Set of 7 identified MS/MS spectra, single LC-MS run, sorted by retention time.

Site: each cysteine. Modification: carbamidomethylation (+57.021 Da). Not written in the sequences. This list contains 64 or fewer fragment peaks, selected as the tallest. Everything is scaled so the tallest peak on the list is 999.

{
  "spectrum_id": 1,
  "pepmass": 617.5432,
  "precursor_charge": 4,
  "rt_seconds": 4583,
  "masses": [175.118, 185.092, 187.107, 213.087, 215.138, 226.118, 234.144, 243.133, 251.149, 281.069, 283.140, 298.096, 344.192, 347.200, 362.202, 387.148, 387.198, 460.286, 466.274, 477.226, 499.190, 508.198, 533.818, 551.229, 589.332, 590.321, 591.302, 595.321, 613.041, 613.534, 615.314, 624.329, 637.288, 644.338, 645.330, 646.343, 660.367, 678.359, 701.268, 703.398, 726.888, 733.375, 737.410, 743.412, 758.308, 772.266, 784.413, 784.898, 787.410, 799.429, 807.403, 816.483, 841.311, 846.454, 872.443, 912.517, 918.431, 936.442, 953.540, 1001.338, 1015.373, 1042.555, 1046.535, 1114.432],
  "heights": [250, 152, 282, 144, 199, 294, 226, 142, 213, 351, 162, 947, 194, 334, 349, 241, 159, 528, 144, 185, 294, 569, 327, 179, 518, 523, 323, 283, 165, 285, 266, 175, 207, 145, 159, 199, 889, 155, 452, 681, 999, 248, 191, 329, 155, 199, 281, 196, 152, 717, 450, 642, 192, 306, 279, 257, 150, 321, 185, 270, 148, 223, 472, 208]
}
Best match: CHSSEGNKDPSSDLHLLLDQSK - 0.99
Precursor error: -0.3 ppm | Intensity explained: 40% | Stretches of unproven order: C1-H2, S3-N7, K8-D9, S11-D13, S21-K22
Fragment ions: 234.144 (y2); 298.096 (b2); 344.192 (y3-H2O); 362.202 (y3); 387.148 (int(DPSS)); 477.226 (y4); 499.190 (b9-H2O²⁺); 508.198 (b9²⁺); 533.818 (y9²⁺); 551.229 (b15³⁺); 590.321 (y5); 613.041 (precursor-H2O⁴⁺); 637.288 (int(PSSDLH)); 678.359 (y12²⁺); 701.268 (b13²⁺); 703.398 (y6); 726.888 (y13²⁺); 772.266 (b7); 816.483 (y7); 953.540 (y8); 1015.373 (b9)

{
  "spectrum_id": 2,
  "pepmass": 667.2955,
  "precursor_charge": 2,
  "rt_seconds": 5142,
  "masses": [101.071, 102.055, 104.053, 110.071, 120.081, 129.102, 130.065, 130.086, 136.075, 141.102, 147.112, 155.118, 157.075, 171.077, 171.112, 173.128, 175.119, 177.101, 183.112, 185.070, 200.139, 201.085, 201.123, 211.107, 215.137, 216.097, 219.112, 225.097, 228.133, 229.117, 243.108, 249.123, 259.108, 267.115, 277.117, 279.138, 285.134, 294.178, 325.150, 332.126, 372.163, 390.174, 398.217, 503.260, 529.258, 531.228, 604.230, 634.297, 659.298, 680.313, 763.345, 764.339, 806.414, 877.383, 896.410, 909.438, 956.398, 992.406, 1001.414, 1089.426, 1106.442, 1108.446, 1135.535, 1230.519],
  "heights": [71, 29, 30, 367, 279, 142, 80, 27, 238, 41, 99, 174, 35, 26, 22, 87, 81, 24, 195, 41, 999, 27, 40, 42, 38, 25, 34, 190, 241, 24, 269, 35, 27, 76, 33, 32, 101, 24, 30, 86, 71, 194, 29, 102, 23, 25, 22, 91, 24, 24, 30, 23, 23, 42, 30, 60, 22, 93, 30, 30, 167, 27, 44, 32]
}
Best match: NLNDNEMLFHS - 0.99
Precursor error: -0.3 ppm | Intensity explained: 60% | Stretches of unproven order: N1-L2, H10-S11
Fragment ions: 102.055 (E immonium); 104.053 (M immonium); 110.071 (H immonium); 120.081 (F immonium); 200.139 (a2); 211.107 (b2-NH3); 225.097 (y2-H2O); 228.133 (b2); 243.108 (y2); 285.134 (int(FH)); 325.150 (b3-NH3); 372.163 (y3-H2O); 390.174 (y3); 398.217 (int(LFH)); 503.260 (y4); 529.258 (int(MLFH)); 634.297 (y5); 763.345 (y6); 877.383 (y7); 992.406 (y8); 1089.426 (y9-NH3); 1106.442 (y9)

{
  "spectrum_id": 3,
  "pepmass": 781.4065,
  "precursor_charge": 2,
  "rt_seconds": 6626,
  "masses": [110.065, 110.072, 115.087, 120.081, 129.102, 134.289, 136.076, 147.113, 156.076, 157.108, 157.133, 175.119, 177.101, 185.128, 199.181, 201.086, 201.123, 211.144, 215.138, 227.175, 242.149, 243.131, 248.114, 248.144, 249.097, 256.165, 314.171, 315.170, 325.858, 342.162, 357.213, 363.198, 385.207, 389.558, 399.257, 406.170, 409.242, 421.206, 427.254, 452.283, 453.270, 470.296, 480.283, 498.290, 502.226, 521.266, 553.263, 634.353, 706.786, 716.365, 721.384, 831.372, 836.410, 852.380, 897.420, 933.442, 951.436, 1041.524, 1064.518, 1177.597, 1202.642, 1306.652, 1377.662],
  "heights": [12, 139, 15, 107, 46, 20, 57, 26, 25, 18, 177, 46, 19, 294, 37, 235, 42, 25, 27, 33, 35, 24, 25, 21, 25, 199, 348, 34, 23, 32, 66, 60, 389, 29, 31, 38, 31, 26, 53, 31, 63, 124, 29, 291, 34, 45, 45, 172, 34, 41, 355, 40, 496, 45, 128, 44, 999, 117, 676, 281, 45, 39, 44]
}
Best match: ALAELIDN(deam)SLSATSR - 0.99
Precursor error: -0.7 ppm | Intensity explained: 77% | Stretches of unproven order: A1-L2, S11-A12, T13-S14
Fragment ions: 157.108 (y1-H2O); 157.133 (a2); 175.119 (y1); 185.128 (b2); 199.181 (int(LI-CO)); 201.086 (int(AE)); 201.123 (int(SL)); 227.175 (int(LI)); 256.165 (b3); 314.171 (int(LAE)); 357.213 (a4); 363.198 (y3); 385.207 (b4); 427.254 (int(LAEL)); 470.296 (a5); 480.283 (b5-H2O); 498.290 (b5); 521.266 (y5); 634.353 (y6); 721.384 (y7); 836.410 (y8); 951.436 (y9); 1064.518 (y10); 1177.597 (y11); 1306.652 (y12)

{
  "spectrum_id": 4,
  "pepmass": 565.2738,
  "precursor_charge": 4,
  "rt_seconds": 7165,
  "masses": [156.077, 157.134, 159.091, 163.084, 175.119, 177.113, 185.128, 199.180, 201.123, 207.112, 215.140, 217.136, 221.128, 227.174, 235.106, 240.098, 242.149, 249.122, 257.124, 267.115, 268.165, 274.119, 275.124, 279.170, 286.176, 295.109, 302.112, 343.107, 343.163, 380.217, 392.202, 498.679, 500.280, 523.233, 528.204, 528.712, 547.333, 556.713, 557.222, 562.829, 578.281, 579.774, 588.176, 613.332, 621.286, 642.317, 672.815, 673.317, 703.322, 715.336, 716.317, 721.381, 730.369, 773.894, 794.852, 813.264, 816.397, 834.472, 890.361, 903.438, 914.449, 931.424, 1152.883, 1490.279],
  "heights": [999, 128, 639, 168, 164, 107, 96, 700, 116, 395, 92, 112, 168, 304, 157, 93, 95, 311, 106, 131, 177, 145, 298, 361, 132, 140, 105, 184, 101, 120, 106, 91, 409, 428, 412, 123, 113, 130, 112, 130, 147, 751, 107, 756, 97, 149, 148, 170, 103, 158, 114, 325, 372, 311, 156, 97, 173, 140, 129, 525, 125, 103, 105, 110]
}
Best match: LLQQTSGADWLNDTHWVHH - 0.99
Precursor error: -0.2 ppm | Intensity explained: 37% | Stretches of unproven order: Q3-D9, V17-H18
Fragment ions: 156.077 (y1); 159.091 (W immonium); 199.180 (a2); 227.174 (b2); 275.124 (y2-H2O); 343.163 (int(LND)); 392.202 (y3); 523.233 (y8²⁺); 578.281 (y4); 579.774 (y9²⁺); 672.815 (y10²⁺); 673.317 (y10²⁺+i); 715.336 (y5); 816.397 (y6); 914.449 (b9); 931.424 (y7)

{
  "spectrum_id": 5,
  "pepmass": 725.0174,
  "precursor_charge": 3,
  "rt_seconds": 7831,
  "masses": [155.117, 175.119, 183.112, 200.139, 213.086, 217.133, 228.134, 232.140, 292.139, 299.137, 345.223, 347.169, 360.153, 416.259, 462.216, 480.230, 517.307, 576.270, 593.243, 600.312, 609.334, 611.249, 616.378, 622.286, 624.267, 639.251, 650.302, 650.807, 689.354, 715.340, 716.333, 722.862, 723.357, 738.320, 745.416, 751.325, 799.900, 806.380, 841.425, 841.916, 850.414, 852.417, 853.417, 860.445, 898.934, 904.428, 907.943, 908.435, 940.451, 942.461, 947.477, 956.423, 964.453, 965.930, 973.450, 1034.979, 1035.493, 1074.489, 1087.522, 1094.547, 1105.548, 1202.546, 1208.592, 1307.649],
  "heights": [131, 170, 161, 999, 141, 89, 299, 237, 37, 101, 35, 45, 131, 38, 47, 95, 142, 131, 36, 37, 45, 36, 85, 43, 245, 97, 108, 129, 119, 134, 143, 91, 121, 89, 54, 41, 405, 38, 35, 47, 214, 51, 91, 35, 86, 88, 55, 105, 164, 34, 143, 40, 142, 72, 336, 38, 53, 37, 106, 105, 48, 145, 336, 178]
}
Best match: NIMDTPGHVNFSDEVTAGLR - 0.99
Precursor error: +1.6 ppm | Intensity explained: 53% | Stretches of unproven order: N1-I2, P6-G7, G18-L19
Fragment ions: 175.119 (y1); 200.139 (a2); 228.134 (b2); 292.139 (int(PGH)); 345.223 (y3); 416.259 (y4); 517.307 (y5); 616.378 (y6); 722.862 (y13²⁺); 723.357 (y13²⁺+i); 745.416 (y7); 799.900 (y15²⁺); 841.425 (y16-H2O²⁺); 841.916 (y16-NH3²⁺); 850.414 (y16²⁺); 860.445 (y8); 898.934 (y17-H2O²⁺); 907.943 (y17²⁺); 947.477 (y9); 964.453 (y18-H2O²⁺); 973.450 (y18²⁺); 1094.547 (y10); 1208.592 (y11); 1307.649 (y12)

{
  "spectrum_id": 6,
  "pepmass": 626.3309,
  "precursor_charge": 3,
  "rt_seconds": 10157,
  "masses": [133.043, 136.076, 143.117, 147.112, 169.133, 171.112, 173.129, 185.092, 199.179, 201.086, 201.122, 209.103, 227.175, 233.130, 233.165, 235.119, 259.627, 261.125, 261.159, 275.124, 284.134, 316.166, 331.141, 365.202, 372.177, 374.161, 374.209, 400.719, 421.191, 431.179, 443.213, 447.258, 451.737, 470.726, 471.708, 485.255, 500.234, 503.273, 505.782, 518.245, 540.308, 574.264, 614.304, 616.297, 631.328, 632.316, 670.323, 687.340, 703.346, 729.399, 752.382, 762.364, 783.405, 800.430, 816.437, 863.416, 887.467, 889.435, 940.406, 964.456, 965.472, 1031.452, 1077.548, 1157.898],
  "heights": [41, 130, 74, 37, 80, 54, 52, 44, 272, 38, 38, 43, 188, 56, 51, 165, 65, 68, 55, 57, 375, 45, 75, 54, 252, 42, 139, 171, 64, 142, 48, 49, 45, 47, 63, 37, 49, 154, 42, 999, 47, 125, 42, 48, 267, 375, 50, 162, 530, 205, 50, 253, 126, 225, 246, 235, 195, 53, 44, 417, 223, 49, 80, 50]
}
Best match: LLM(ox)LQNALTTMLPHHAG - 0.99
Precursor error: +0.5 ppm | Intensity explained: 56% | Stretches of unproven order: L4-N6, H15-G17
Fragment ions: 199.179 (a2); 209.103 (int(HA)); 227.175 (b2); 233.130 (int(LM(ox)-CO)); 235.119 (int(PH)); 259.627 (y5²⁺); 261.125 (int(LM(ox))); 275.124 (int(HH)); 284.134 (y3); 316.166 (y6²⁺); 372.177 (int(PHH)); 374.209 (b3); 421.191 (y4); 443.213 (int(PHHA)); 518.245 (y5); 631.328 (y6); 687.340 (y13-NH3²⁺); 729.399 (b6); 752.382 (y14²⁺); 762.364 (y7); 783.405 (b7-NH3); 800.430 (b7); 863.416 (y8); 964.456 (y9); 1077.548 (y10)

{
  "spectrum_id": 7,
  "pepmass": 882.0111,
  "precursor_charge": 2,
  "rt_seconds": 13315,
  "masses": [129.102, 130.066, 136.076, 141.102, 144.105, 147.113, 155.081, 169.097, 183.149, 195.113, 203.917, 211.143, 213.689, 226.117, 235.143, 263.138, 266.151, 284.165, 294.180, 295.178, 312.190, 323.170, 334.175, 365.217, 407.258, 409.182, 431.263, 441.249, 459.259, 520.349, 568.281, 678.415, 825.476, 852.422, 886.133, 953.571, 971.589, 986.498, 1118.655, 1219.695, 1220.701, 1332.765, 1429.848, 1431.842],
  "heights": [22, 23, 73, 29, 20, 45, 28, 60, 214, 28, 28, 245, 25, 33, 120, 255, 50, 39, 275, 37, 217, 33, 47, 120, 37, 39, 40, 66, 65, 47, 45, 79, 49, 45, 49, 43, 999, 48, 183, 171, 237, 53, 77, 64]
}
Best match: VYAPITFPPASVLLFK - 0.99
Precursor error: +0.4 ppm | Intensity explained: 79% | Stretches of unproven order: V1-Y2, P4-I5, P8-V12
Fragment ions: 129.102 (y1-H2O); 136.076 (Y immonium); 141.102 (int(AP-CO)); 147.113 (y1); 169.097 (int(AP)); 183.149 (int(PI-CO)); 195.113 (int(PP)); 211.143 (int(PI)); 235.143 (a2); 263.138 (b2); 266.151 (int(PPA)); 294.180 (y2); 312.190 (int(PIT)); 334.175 (b3); 407.258 (y3); 459.259 (int(PITF)); 520.349 (y4); 953.571 (y9-H2O); 971.589 (y9); 1118.655 (y10); 1219.695 (y11); 1220.701 (y11+i); 1429.848 (y13)

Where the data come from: The material is from Homo sapiens. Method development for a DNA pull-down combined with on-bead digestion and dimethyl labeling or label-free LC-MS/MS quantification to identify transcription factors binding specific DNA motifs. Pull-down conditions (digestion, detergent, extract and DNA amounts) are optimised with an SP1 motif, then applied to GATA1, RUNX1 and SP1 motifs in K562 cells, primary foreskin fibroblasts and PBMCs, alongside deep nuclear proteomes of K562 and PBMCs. Precursor fragmentation: HCD.